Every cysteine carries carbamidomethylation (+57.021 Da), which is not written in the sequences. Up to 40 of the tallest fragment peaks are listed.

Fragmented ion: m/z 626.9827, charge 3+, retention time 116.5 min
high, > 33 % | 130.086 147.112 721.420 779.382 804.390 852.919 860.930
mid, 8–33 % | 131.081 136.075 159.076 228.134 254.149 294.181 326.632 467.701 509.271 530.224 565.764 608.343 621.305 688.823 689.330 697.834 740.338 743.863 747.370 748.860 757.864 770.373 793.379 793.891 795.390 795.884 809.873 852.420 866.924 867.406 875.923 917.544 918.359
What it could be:
1. GTLNVEFYPVLVGSAFK, carrying a calcium ion in place of two protons (+37.947 Da) at an undetermined site - highly likely, 90%
Protein: Elongation factor G (fusA, A0ABN3ZF15) | Species: Bacillus atrophaeus | Neutral mass: 1877.926 Da
Fragment annotation: 130.086 y1-NH3; 131.081 a2; 136.075 Imm-Y; 147.112 y1; 159.076 b2; 228.134 internal LN; 254.149 b3-H2O; 294.181 y2; 509.271 y5; 608.343 y6; 621.305 prec-NH3³⁺; 688.823 y12-H2O²⁺; 689.330 y12-NH3²⁺; 697.834 y12²⁺; 721.420 y7; 747.370 y13²⁺; 795.390 y14-H2O²⁺; 795.884 y14-NH3²⁺; 804.390 y14²⁺; 852.420 y15-NH3²⁺; 860.930 y15²⁺; 917.544 y9

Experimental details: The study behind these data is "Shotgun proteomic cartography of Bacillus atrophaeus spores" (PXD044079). Origin (species): Bacillus atrophaeus ATCC 9372. Experimental condition: strain: ATCC 9372; material: spores; extract: SDS-PAGE single band, trypsin digest. The digest was prepared with trypsin. Analysis was carried out on Q Exactive HF.